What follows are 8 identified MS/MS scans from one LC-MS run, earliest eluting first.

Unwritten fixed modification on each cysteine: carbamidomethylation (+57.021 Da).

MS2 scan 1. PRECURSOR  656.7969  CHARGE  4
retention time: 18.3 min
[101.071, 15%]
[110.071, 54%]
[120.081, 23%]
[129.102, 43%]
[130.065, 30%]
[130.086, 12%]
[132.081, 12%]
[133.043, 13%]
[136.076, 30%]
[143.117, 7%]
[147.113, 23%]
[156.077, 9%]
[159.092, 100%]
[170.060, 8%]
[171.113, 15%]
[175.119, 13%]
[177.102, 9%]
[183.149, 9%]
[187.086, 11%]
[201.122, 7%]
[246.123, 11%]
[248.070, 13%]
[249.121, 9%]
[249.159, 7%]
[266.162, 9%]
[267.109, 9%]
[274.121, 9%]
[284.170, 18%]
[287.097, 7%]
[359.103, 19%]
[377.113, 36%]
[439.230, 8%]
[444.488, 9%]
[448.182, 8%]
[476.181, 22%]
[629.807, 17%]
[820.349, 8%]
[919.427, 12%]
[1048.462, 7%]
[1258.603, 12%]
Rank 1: CSEVISWVDGNQTAEKDEYEHK [fairly high]
Precursor neutral mass: 2623.158 Da
Fragment ions:
[101.071, 15%] (immonium Q)
[110.071, 54%] (immonium H)
[120.081, 23%] (?)
[129.102, 43%] (y1-H2O)
[130.065, 30%] (?)
[130.086, 12%] (y1-NH3)
[132.081, 12%] (?)
[133.043, 13%] (a1)
[136.076, 30%] (immonium Y)
[143.117, 7%] (?)
[147.113, 23%] (y1)
[156.077, 9%] (?)
[159.092, 100%] (immonium W)
[170.060, 8%] (?)
[171.113, 15%] (?)
[175.119, 13%] (?)
[177.102, 9%] (?)
[183.149, 9%] (?)
[187.086, 11%] (?)
[201.122, 7%] (internal IS)
[246.123, 11%] (?)
[248.070, 13%] (b2)
[249.121, 9%] (?)
[249.159, 7%] (?)
[266.162, 9%] (y2-H2O)
[267.109, 9%] (internal EH)
[274.121, 9%] (y6^3+)
[284.170, 18%] (y2)
[287.097, 7%] (internal DGN)
[359.103, 19%] (b3-H2O)
[377.113, 36%] (b3)
[439.230, 8%] (?)
[444.488, 9%] (?)
[448.182, 8%] (?)
[476.181, 22%] (b4)
[629.807, 17%] (?)
[820.349, 8%] (y6)
[919.427, 12%] (?)
[1048.462, 7%] (?)
[1258.603, 12%] (?)

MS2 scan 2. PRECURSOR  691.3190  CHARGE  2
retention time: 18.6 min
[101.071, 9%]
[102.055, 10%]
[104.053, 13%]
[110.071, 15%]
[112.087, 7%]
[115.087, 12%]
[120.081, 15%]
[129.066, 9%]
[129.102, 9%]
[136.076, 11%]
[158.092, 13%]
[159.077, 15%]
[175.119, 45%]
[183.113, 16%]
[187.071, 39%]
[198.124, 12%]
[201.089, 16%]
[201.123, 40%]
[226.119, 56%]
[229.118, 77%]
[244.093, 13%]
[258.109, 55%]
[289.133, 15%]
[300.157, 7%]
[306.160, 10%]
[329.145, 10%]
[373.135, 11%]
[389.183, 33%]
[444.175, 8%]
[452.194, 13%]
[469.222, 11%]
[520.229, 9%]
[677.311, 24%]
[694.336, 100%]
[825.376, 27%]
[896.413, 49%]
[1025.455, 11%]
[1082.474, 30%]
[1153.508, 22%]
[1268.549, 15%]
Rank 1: LDAGEAMPQYMR [high]
Precursor neutral mass: 1380.623 Da
Fragment ions:
[101.071, 9%] (immonium Q)
[102.055, 10%] (immonium E)
[104.053, 13%] (immonium M)
[110.071, 15%] (?)
[112.087, 7%] (immonium R-NH3)
[115.087, 12%] (?)
[120.081, 15%] (?)
[129.066, 9%] (internal AG)
[129.102, 9%] (?)
[136.076, 11%] (immonium Y)
[158.092, 13%] (y1-NH3)
[159.077, 15%] (internal DA-CO)
[175.119, 45%] (y1)
[183.113, 16%] (?)
[187.071, 39%] (internal DA)
[198.124, 12%] (internal PQ-CO)
[201.089, 16%] (internal EA)
[201.123, 40%] (a2)
[226.119, 56%] (internal PQ)
[229.118, 77%] (b2)
[244.093, 13%] (internal DAG)
[258.109, 55%] (internal AGE)
[289.133, 15%] (y2-NH3)
[300.157, 7%] (b3)
[306.160, 10%] (y2)
[329.145, 10%] (internal AGEA)
[373.135, 11%] (internal DAGE)
[389.183, 33%] (internal PQY)
[444.175, 8%] (?)
[452.194, 13%] (y3-NH3)
[469.222, 11%] (y3)
[520.229, 9%] (?)
[677.311, 24%] (y5-NH3)
[694.336, 100%] (y5)
[825.376, 27%] (y6)
[896.413, 49%] (y7)
[1025.455, 11%] (y8)
[1082.474, 30%] (y9)
[1153.508, 22%] (y10)
[1268.549, 15%] (y11)

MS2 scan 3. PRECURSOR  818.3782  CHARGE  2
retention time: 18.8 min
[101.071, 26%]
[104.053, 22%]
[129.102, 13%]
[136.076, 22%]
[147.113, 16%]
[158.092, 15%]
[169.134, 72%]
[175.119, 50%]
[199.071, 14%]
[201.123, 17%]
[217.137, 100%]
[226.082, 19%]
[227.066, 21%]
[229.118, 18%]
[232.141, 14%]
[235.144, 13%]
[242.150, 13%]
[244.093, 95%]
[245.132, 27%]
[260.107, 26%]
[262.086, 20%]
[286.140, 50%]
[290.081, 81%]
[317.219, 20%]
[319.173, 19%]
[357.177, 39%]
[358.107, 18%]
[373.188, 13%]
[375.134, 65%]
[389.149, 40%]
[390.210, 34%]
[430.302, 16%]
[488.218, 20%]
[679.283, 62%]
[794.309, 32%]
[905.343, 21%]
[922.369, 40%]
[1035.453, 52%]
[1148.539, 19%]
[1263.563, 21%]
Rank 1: IMQDILQDCEASGR [high]
Organism: Clonorchis sinensis; Precursor neutral mass: 1634.742 Da
Fragment ions:
[101.071, 26%] (immonium Q)
[104.053, 22%] (immonium M)
[129.102, 13%] (?)
[136.076, 22%] (?)
[147.113, 16%] (?)
[158.092, 15%] (y1-NH3)
[169.134, 72%] (?)
[175.119, 50%] (y1)
[199.071, 14%] (?)
[201.123, 17%] (internal DI-CO)
[217.137, 100%] (a2)
[226.082, 19%] (?)
[227.066, 21%] (?)
[229.118, 18%] (internal DI)
[232.141, 14%] (y2)
[235.144, 13%] (?)
[242.150, 13%] (internal LQ)
[244.093, 95%] (internal QD)
[245.132, 27%] (b2)
[260.107, 26%] (internal MQ)
[262.086, 20%] (internal CE-CO)
[286.140, 50%] (?)
[290.081, 81%] (internal CE)
[317.219, 20%] (?)
[319.173, 19%] (y3)
[357.177, 39%] (internal QDI)
[358.107, 18%] (?)
[373.188, 13%] (b3)
[375.134, 65%] (internal MQD)
[389.149, 40%] (y7-NH3^2+)
[390.210, 34%] (y4)
[430.302, 16%] (?)
[488.218, 20%] (b4)
[679.283, 62%] (y6)
[794.309, 32%] (y7)
[905.343, 21%] (y8-NH3)
[922.369, 40%] (y8)
[1035.453, 52%] (y9)
[1148.539, 19%] (y10)
[1263.563, 21%] (y11)

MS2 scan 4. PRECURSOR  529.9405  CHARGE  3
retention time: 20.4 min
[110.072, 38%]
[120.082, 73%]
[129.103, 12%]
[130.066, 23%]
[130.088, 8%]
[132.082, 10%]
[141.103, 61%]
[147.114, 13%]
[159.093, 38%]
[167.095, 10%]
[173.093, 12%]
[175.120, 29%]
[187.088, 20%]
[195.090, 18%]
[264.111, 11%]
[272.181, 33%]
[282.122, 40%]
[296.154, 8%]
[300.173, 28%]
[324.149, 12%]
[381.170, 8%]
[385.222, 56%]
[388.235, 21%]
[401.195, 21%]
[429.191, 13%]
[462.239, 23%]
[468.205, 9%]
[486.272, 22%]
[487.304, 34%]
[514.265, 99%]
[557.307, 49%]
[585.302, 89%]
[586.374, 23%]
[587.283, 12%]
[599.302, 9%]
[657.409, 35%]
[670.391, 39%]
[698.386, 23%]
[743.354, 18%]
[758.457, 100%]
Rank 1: RLDEAIFSGHWEK [high]
Precursor neutral mass: 1586.800 Da
Fragment ions:
[110.072, 38%] (immonium H)
[120.082, 73%] (immonium F)
[129.103, 12%] (y1-H2O)
[130.066, 23%] (y2-NH3^2+)
[130.088, 8%] (y1-NH3)
[132.082, 10%] (?)
[141.103, 61%] (?)
[147.114, 13%] (y1)
[159.093, 38%] (immonium W)
[167.095, 10%] (internal GH-CO)
[173.093, 12%] (?)
[175.120, 29%] (?)
[187.088, 20%] (?)
[195.090, 18%] (internal GH)
[264.111, 11%] (internal SGH-H2O)
[272.181, 33%] (?)
[282.122, 40%] (internal SGH)
[296.154, 8%] (internal HW-CO)
[300.173, 28%] (?)
[324.149, 12%] (internal HW)
[381.170, 8%] (internal GHW)
[385.222, 56%] (b3)
[388.235, 21%] (?)
[401.195, 21%] (?)
[429.191, 13%] (internal FSGH)
[462.239, 23%] (y3)
[468.205, 9%] (internal SGHW)
[486.272, 22%] (a4)
[487.304, 34%] (?)
[514.265, 99%] (b4)
[557.307, 49%] (a5)
[585.302, 89%] (b5)
[586.374, 23%] (?)
[587.283, 12%] (?)
[599.302, 9%] (y4)
[657.409, 35%] (?)
[670.391, 39%] (a6)
[698.386, 23%] (b6)
[743.354, 18%] (y6)
[758.457, 100%] (?)

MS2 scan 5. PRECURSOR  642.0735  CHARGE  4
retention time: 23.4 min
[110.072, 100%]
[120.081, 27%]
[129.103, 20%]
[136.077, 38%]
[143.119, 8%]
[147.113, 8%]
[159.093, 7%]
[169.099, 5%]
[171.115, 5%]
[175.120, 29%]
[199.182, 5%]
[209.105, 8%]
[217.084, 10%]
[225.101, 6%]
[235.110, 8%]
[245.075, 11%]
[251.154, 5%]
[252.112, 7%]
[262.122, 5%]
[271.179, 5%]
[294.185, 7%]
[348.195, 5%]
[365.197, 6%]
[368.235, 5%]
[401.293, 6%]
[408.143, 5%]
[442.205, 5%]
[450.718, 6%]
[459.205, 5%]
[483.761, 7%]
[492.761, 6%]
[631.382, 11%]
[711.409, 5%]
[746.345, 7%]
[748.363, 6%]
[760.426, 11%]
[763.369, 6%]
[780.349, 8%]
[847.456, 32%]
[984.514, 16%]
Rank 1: KDEYLNHAVFNSYHSETELLR [fairly high]
Precursor neutral mass: 2564.265 Da
Fragment ions:
[110.072, 100%] (immonium H)
[120.081, 27%] (immonium F)
[129.103, 20%] (?)
[136.077, 38%] (immonium Y)
[143.119, 8%] (internal AV-CO)
[147.113, 8%] (?)
[159.093, 7%] (?)
[169.099, 5%] (?)
[171.115, 5%] (internal AV)
[175.120, 29%] (y1)
[199.182, 5%] (?)
[209.105, 8%] (internal HA)
[217.084, 10%] (internal SE)
[225.101, 6%] (internal HS)
[235.110, 8%] (?)
[245.075, 11%] (?)
[251.154, 5%] (?)
[252.112, 7%] (internal NH)
[262.122, 5%] (internal FN)
[271.179, 5%] (y2-NH3)
[294.185, 7%] (?)
[348.195, 5%] (?)
[365.197, 6%] (internal LNH)
[368.235, 5%] (?)
[401.293, 6%] (y3)
[408.143, 5%] (internal DEY)
[442.205, 5%] (b7-NH3^2+)
[450.718, 6%] (b7^2+)
[459.205, 5%] (?)
[483.761, 7%] (y8-H2O^2+)
[492.761, 6%] (y8^2+)
[631.382, 11%] (y5)
[711.409, 5%] (?)
[746.345, 7%] (b6-NH3)
[748.363, 6%] (y12^2+)
[760.426, 11%] (y6)
[763.369, 6%] (b6)
[780.349, 8%] (?)
[847.456, 32%] (y7)
[984.514, 16%] (y8)

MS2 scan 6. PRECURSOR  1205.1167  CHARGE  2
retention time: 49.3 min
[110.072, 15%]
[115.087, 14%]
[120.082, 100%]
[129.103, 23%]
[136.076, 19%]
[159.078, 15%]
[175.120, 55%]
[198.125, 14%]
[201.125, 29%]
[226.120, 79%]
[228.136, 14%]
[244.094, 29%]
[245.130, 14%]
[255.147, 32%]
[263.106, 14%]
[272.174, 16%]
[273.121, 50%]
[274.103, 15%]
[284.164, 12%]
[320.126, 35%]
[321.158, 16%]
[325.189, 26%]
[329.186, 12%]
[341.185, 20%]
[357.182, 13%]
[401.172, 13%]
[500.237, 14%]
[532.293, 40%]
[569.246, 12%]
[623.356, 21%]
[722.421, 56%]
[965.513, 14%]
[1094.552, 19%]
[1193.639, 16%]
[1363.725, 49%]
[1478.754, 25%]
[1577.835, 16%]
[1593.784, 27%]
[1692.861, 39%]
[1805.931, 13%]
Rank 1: TGNMSLLVDDGLVEQDVATLYR [high]
Precursor neutral mass: 2408.219 Da
Fragment ions:
[110.072, 15%] (?)
[115.087, 14%] (?)
[120.082, 100%] (?)
[129.103, 23%] (?)
[136.076, 19%] (immonium Y)
[159.078, 15%] (b2)
[175.120, 55%] (y1)
[198.125, 14%] (?)
[201.125, 29%] (internal SL)
[226.120, 79%] (?)
[228.136, 14%] (?)
[244.094, 29%] (internal QD)
[245.130, 14%] (a3)
[255.147, 32%] (?)
[263.106, 14%] (?)
[272.174, 16%] (?)
[273.121, 50%] (b3)
[274.103, 15%] (?)
[284.164, 12%] (?)
[320.126, 35%] (?)
[321.158, 16%] (y2-NH3)
[325.189, 26%] (?)
[329.186, 12%] (?)
[341.185, 20%] (?)
[357.182, 13%] (internal VEQ)
[401.172, 13%] (internal DDGL)
[500.237, 14%] (?)
[532.293, 40%] (?)
[569.246, 12%] (?)
[623.356, 21%] (y5)
[722.421, 56%] (y6)
[965.513, 14%] (y8)
[1094.552, 19%] (y9)
[1193.639, 16%] (y10)
[1363.725, 49%] (y12)
[1478.754, 25%] (y13)
[1577.835, 16%] (?)
[1593.784, 27%] (y14)
[1692.861, 39%] (y15)
[1805.931, 13%] (y16)

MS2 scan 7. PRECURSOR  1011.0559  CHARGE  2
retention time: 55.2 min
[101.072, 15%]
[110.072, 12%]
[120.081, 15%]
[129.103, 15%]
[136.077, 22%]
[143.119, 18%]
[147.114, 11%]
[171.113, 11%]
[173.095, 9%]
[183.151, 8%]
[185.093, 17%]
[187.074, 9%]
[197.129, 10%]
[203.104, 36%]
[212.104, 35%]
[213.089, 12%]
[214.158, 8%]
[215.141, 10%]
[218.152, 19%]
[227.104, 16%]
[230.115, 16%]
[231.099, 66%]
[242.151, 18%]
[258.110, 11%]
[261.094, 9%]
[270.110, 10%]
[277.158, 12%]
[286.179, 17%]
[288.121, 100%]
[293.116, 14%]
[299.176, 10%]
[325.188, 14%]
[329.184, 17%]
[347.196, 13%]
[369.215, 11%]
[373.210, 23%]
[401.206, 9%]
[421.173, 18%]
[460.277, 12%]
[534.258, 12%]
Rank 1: TEGIQTITALYEQLIEAK [fairly high]
Precursor neutral mass: 2020.097 Da
Fragment ions:
[101.072, 15%] (immonium Q)
[110.072, 12%] (?)
[120.081, 15%] (?)
[129.103, 15%] (y1-H2O)
[136.077, 22%] (immonium Y)
[143.119, 18%] (internal GI-CO)
[147.114, 11%] (y1)
[171.113, 11%] (internal GI)
[173.095, 9%] (internal TA)
[183.151, 8%] (?)
[185.093, 17%] (?)
[187.074, 9%] (internal EG)
[197.129, 10%] (internal TI-H2O)
[203.104, 36%] (a2)
[212.104, 35%] (internal QT-H2O)
[213.089, 12%] (b2-H2O)
[214.158, 8%] (internal IQ-CO)
[215.141, 10%] (internal TI)
[218.152, 19%] (y2)
[227.104, 16%] (?)
[230.115, 16%] (internal QT)
[231.099, 66%] (b2)
[242.151, 18%] (internal IQ)
[258.110, 11%] (internal EQ)
[261.094, 9%] (?)
[270.110, 10%] (b3-H2O)
[277.158, 12%] (internal LY)
[286.179, 17%] (internal ITA)
[288.121, 100%] (b3)
[293.116, 14%] (internal YE)
[299.176, 10%] (internal GIQ)
[325.188, 14%] (?)
[329.184, 17%] (y3-H2O)
[347.196, 13%] (y3)
[369.215, 11%] (?)
[373.210, 23%] (a4)
[401.206, 9%] (b4)
[421.173, 18%] (internal YEQ)
[460.277, 12%] (y4)
[534.258, 12%] (internal LYEQ)

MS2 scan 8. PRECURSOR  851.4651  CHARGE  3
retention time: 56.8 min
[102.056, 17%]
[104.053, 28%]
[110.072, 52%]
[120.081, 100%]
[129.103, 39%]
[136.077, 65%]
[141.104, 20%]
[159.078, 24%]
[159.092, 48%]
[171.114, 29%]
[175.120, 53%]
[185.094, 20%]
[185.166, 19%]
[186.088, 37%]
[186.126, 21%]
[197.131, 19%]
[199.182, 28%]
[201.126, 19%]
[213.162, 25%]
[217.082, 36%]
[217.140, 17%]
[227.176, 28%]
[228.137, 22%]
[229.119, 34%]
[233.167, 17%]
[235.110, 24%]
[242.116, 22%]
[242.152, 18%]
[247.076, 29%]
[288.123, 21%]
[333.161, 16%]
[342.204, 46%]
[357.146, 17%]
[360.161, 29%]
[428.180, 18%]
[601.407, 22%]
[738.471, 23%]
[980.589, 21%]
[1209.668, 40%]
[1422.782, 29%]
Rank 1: GTTDAVLLDMINVNDELHTVLLR [fairly high]
Organism: Clonorchis sinensis; Precursor neutral mass: 2551.373 Da
Fragment ions:
[102.056, 17%] (immonium E)
[104.053, 28%] (immonium M)
[110.072, 52%] (immonium H)
[120.081, 100%] (?)
[129.103, 39%] (?)
[136.077, 65%] (?)
[141.104, 20%] (?)
[159.078, 24%] (b2)
[159.092, 48%] (?)
[171.114, 29%] (?)
[175.120, 53%] (y1)
[185.094, 20%] (?)
[185.166, 19%] (?)
[186.088, 37%] (?)
[186.126, 21%] (?)
[197.131, 19%] (?)
[199.182, 28%] (?)
[201.126, 19%] (?)
[213.162, 25%] (?)
[217.082, 36%] (?)
[217.140, 17%] (?)
[227.176, 28%] (?)
[228.137, 22%] (?)
[229.119, 34%] (?)
[233.167, 17%] (?)
[235.110, 24%] (?)
[242.116, 22%] (b3-H2O)
[242.152, 18%] (?)
[247.076, 29%] (?)
[288.123, 21%] (internal TDA)
[333.161, 16%] (?)
[342.204, 46%] (internal LLD)
[357.146, 17%] (b4-H2O)
[360.161, 29%] (internal LDM)
[428.180, 18%] (b5-H2O)
[601.407, 22%] (y5)
[738.471, 23%] (y6)
[980.589, 21%] (y8)
[1209.668, 40%] (y10)
[1422.782, 29%] (y12)

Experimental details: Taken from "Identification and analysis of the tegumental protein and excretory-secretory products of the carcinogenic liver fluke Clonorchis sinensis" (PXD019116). Species listed for the study: Rattus norvegicus and Clonorchis sinensis. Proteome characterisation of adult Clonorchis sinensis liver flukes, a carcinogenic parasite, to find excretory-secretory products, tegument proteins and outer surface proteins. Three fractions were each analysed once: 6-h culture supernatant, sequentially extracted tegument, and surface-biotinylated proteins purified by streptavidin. Experimental condition: time: adult stage. The protease used was trypsin. Instrument = LTQ Orbitrap Elite.